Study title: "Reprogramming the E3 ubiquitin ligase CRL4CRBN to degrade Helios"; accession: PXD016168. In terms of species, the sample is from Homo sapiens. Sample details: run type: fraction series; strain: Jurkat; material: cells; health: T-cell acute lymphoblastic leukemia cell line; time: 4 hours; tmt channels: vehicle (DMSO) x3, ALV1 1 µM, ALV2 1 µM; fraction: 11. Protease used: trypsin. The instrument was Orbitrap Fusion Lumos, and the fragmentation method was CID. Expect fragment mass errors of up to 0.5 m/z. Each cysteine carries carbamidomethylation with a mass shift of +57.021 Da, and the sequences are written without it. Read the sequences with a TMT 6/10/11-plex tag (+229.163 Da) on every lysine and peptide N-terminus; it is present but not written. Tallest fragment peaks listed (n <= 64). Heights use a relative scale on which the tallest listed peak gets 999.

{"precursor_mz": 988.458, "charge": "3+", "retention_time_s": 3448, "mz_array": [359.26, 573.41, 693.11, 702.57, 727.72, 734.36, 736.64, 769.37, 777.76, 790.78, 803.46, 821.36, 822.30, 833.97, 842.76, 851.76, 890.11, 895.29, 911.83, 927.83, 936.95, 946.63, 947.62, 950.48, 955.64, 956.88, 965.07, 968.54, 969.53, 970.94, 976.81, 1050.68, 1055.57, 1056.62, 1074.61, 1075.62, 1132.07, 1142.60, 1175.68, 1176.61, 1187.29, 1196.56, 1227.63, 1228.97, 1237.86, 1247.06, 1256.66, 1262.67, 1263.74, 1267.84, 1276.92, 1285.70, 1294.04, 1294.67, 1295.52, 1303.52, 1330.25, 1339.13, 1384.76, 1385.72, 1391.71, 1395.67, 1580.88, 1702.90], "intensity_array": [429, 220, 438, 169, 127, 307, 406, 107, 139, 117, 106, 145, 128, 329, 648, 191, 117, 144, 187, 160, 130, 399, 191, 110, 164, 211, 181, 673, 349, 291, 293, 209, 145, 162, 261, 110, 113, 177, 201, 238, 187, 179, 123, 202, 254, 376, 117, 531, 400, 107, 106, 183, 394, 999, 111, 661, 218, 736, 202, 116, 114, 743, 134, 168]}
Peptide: SSSNESFSSNQSTESTQDEETLALR
Confidence in the match: very high
Molecular formula: C116[13C]4H192N33[15N]O53; Monoisotopic mass: 2962.3479 Da; Explained intensity: 47%; Cleavages seen: 16 of 24; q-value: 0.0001; Species: Homo sapiens; Measured neutral mass: 2962.352 Da; Stretches of unproven order: S1-E5, D18-E19, T21-L22, A23-R25
Peak assignments: 968.54 is b7, 1303.52 is b22²⁺, 1262.67 is y11, 359.26 is y3, 736.64 is b12²⁺, 1263.74 is y11+i, 946.63 is y8, 1294.04 is b22-H2O²⁺, 969.53 is b7+i, 734.36 is b5, 1074.61 is y9, 573.41 is y5, 1384.76 is b11, 1175.68 is y10, 851.76 is b14²⁺, 947.62 is y8+i, 911.83 is y16²⁺, 1142.60 is b9, 702.57 is y6, 1056.62 is y9-H2O, 1055.57 is b8, 821.36 is b6, 895.29 is b15²⁺, 790.78 is y14²⁺, 1256.66 is b10, 1385.72 is b11+i, 1391.71 is y12, 1075.62 is y9+i, 950.48 is b7-H2O, 803.46 is b6-H2O